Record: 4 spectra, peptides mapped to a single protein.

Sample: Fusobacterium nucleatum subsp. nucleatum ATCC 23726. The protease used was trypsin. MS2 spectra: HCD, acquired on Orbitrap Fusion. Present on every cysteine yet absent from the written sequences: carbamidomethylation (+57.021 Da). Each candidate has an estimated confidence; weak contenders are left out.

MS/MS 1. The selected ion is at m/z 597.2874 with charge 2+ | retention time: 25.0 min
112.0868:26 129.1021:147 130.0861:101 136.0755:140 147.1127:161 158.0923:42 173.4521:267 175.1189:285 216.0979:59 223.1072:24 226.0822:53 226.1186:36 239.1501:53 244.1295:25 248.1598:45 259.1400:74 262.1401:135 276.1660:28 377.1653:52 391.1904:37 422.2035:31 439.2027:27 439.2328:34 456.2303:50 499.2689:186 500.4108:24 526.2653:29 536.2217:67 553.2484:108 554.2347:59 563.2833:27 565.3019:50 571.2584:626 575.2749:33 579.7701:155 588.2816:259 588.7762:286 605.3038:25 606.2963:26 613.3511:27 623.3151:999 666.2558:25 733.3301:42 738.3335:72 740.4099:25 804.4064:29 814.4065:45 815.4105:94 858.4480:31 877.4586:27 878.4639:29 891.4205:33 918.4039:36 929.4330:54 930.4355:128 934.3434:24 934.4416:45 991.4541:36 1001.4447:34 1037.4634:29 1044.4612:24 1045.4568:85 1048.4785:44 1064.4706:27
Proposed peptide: QNGRDPSYTR [99%]
Annotated peaks:
112.0868 26 immonium R-NH3
129.1021 147 n/a
130.0861 101 n/a
136.0755 140 immonium Y
147.1127 161 n/a
158.0923 42 y1-NH3
173.4521 267 n/a
175.1189 285 y1
216.0979 59 n/a
223.1072 24 n/a
226.0822 53 b2-NH3
226.1186 36 n/a
239.1501 53 n/a
244.1295 25 n/a
248.1598 45 n/a
259.1400 74 y2-NH3
262.1401 135 n/a
276.1660 28 y2
377.1653 52 n/a
391.1904 37 n/a
422.2035 31 y3-NH3
439.2027 27 b4-NH3
439.2328 34 y3
456.2303 50 b4
499.2689 186 n/a
500.4108 24 n/a
526.2653 29 y4
536.2217 67 n/a
553.2484 108 b5-H2O
554.2347 59 b5-NH3
563.2833 27 n/a
565.3019 50 n/a
571.2584 626 b5
575.2749 33 n/a
579.7701 155 n/a
588.2816 259 precursor-H2O^2
588.7762 286 precursor-NH3^2
605.3038 25 y5-H2O
606.2963 26 n/a
613.3511 27 n/a
623.3151 999 y5
666.2558 25 n/a
733.3301 42 n/a
738.3335 72 y6
740.4099 25 n/a
804.4064 29 n/a
814.4065 45 n/a
815.4105 94 n/a
858.4480 31 n/a
877.4586 27 n/a
878.4639 29 n/a
891.4205 33 n/a
918.4039 36 b8
929.4330 54 n/a
930.4355 128 n/a
934.3434 24 n/a
934.4416 45 y8-NH3
991.4541 36 n/a
1001.4447 34 b9-H2O
1037.4634 29 n/a
1044.4612 24 n/a
1045.4568 85 n/a
1048.4785 44 y9-NH3
1064.4706 27 n/a
Probable second peptide in the scan: VRQDISDDDK (2+, m/z 595.79): 147.11 (y1); 262.14 (y2); 377.17 (y3); 814.41 (b7); 929.43 (b8); 1044.46 (b9)

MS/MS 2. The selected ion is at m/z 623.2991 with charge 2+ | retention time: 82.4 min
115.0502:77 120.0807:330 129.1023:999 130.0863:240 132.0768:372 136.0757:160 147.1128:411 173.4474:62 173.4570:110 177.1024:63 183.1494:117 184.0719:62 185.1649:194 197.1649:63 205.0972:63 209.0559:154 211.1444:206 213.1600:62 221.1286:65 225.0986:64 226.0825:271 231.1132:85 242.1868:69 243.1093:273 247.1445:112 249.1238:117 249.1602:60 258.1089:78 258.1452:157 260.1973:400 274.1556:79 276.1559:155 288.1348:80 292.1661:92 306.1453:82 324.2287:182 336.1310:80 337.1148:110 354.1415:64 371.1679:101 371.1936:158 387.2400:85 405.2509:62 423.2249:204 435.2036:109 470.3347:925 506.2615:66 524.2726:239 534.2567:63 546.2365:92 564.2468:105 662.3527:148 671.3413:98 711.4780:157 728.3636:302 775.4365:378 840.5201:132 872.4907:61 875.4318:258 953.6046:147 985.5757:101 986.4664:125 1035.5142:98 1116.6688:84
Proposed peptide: NQQFGFTFEK [99%]
Annotated peaks:
115.0502 77 n/a
120.0807 330 immonium F
129.1023 999 y1-H2O
130.0863 240 y1-NH3
132.0768 372 n/a
136.0757 160 n/a
147.1128 411 y1
173.4474 62 n/a
173.4570 110 n/a
177.1024 63 n/a
183.1494 117 n/a
184.0719 62 n/a
185.1649 194 n/a
197.1649 63 n/a
205.0972 63 n/a
209.0559 154 n/a
211.1444 206 n/a
213.1600 62 n/a
221.1286 65 n/a
225.0986 64 b2-H2O
226.0825 271 b2-NH3
231.1132 85 n/a
242.1868 69 n/a
243.1093 273 b2
247.1445 112 n/a
249.1238 117 n/a
249.1602 60 n/a
258.1089 78 n/a
258.1452 157 y2-H2O
260.1973 400 n/a
274.1556 79 n/a
276.1559 155 y2
288.1348 80 int. GFT-H2O
292.1661 92 n/a
306.1453 82 int. GFT
324.2287 182 n/a
336.1310 80 n/a
337.1148 110 n/a
354.1415 64 b3-NH3
371.1679 101 b3
371.1936 158 n/a
387.2400 85 n/a
405.2509 62 n/a
423.2249 204 y3
435.2036 109 n/a
470.3347 925 n/a
506.2615 66 y4-H2O
524.2726 239 y4
534.2567 63 n/a
546.2365 92 n/a
564.2468 105 n/a
662.3527 148 n/a
671.3413 98 y5
711.4780 157 n/a
728.3636 302 y6
775.4365 378 n/a
840.5201 132 n/a
872.4907 61 n/a
875.4318 258 y7
953.6046 147 n/a
985.5757 101 n/a
986.4664 125 y8-NH3
1035.5142 98 n/a
1116.6688 84 n/a
Probable second peptide in the scan: KYLEGAIPILK (2+, m/z 622.89): 260.20 (y2); 292.17 (b2); 405.25 (b3); 470.33 (y4); 662.35 (b6); 711.48 (y7); 775.44 (b7); 840.52 (y8); 872.49 (b8); 953.60 (y9); 985.58 (b9); 1116.67 (y10)

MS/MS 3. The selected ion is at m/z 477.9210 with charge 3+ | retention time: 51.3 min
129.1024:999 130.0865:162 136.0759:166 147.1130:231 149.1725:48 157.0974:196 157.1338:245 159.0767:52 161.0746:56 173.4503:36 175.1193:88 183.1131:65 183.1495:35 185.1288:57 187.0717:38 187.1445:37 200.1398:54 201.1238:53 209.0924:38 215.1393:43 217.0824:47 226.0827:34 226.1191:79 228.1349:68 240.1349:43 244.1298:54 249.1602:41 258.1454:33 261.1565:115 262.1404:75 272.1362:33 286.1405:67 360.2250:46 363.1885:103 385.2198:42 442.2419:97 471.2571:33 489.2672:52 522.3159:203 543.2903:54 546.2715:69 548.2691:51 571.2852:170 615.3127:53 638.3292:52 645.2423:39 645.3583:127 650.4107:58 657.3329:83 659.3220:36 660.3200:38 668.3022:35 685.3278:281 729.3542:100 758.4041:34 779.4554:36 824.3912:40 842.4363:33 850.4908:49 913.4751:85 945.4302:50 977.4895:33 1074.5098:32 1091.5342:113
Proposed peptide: GVAINTLREDTDK [99%]
Annotated peaks:
129.1024 999 a2
130.0865 162 y1-NH3
136.0759 166 n/a
147.1130 231 y1
149.1725 48 n/a
157.0974 196 b2
157.1338 245 n/a
159.0767 52 n/a
161.0746 56 n/a
173.4503 36 n/a
175.1193 88 n/a
183.1131 65 n/a
183.1495 35 n/a
185.1288 57 n/a
187.0717 38 n/a
187.1445 37 n/a
200.1398 54 a3
201.1238 53 n/a
209.0924 38 n/a
215.1393 43 n/a
217.0824 47 n/a
226.0827 34 n/a
226.1191 79 n/a
228.1349 68 b3
240.1349 43 n/a
244.1298 54 y2-H2O
249.1602 41 n/a
258.1454 33 n/a
261.1565 115 n/a
262.1404 75 y2
272.1362 33 n/a
286.1405 67 n/a
360.2250 46 n/a
363.1885 103 y3
385.2198 42 n/a
442.2419 97 n/a
471.2571 33 n/a
489.2672 52 n/a
522.3159 203 n/a
543.2903 54 n/a
546.2715 69 y9^2
548.2691 51 n/a
571.2852 170 n/a
615.3127 53 n/a
638.3292 52 y11^2
645.2423 39 n/a
645.3583 127 n/a
650.4107 58 n/a
657.3329 83 n/a
659.3220 36 n/a
660.3200 38 n/a
668.3022 35 n/a
685.3278 281 n/a
729.3542 100 n/a
758.4041 34 n/a
779.4554 36 n/a
824.3912 40 n/a
842.4363 33 n/a
850.4908 49 n/a
913.4751 85 n/a
945.4302 50 n/a
977.4895 33 y8
1074.5098 32 y9-NH3
1091.5342 113 y9
Probable second peptide in the scan: RDLGENVGVEVNK (3+, m/z 476.92): 261.16 (y2); 272.14 (b2); 360.23 (y3); 385.22 (b3); 442.24 (b4); 489.27 (y4); 571.29 (b5); 645.36 (y6); 685.33 (b6)

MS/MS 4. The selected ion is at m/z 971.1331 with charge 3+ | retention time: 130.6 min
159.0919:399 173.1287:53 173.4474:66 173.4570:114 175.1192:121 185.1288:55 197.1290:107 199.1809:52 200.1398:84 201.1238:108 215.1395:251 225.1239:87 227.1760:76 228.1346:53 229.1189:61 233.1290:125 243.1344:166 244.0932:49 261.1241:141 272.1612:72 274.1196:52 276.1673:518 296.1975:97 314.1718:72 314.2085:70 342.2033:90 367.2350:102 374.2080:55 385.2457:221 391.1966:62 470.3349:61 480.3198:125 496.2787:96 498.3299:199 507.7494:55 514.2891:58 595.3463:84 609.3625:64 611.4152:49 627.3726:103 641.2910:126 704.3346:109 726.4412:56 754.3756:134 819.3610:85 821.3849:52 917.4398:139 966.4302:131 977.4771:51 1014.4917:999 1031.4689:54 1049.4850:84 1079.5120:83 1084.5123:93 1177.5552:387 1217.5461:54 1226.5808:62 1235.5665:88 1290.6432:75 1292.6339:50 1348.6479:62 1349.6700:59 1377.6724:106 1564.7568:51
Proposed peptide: EIEGVDDKYWLWSIYPYISYDTR [99%]
Annotated peaks:
159.0919 399 immonium W
173.1287 53 int. SI-CO
173.4474 66 n/a
173.4570 114 n/a
175.1192 121 y1
185.1288 55 n/a
197.1290 107 n/a
199.1809 52 n/a
200.1398 84 n/a
201.1238 108 int. SI
215.1395 251 a2
225.1239 87 b2-H2O
227.1760 76 n/a
228.1346 53 n/a
229.1189 61 n/a
233.1290 125 int. YP-CO
243.1344 166 b2
244.0932 49 n/a
261.1241 141 int. YP
272.1612 72 n/a
274.1196 52 int. WS
276.1673 518 y2
296.1975 97 n/a
314.1718 72 n/a
314.2085 70 n/a
342.2033 90 n/a
367.2350 102 n/a
374.2080 55 int. IYP
385.2457 221 n/a
391.1966 62 y3
470.3349 61 n/a
480.3198 125 n/a
496.2787 96 n/a
498.3299 199 n/a
507.7494 55 y8^2
514.2891 58 n/a
595.3463 84 n/a
609.3625 64 n/a
611.4152 49 n/a
627.3726 103 n/a
641.2910 126 y5
704.3346 109 n/a
726.4412 56 n/a
754.3756 134 y6
819.3610 85 n/a
821.3849 52 n/a
917.4398 139 y7
966.4302 131 n/a
977.4771 51 n/a
1014.4917 999 y8
1031.4689 54 b9-H2O
1049.4850 84 b9
1079.5120 83 b17^2
1084.5123 93 n/a
1177.5552 387 y9
1217.5461 54 b10-H2O
1226.5808 62 n/a
1235.5665 88 b10
1290.6432 75 y10
1292.6339 50 n/a
1348.6479 62 b11
1349.6700 59 n/a
1377.6724 106 y11
1564.7568 51 n/a

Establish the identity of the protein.
Outer membrane protein, OMP85 family (HMPREF0397_1768, D5REY3).

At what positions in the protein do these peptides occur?
GVAINTLREDTDK (110-122), NQQFGFTFEK (391-400), EIEGVDDKYWLWSIYPYISYDTR (500-522), QNGRDPSYTR (640-649).

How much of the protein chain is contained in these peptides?
Of 702 residues, they cover 56 (8%).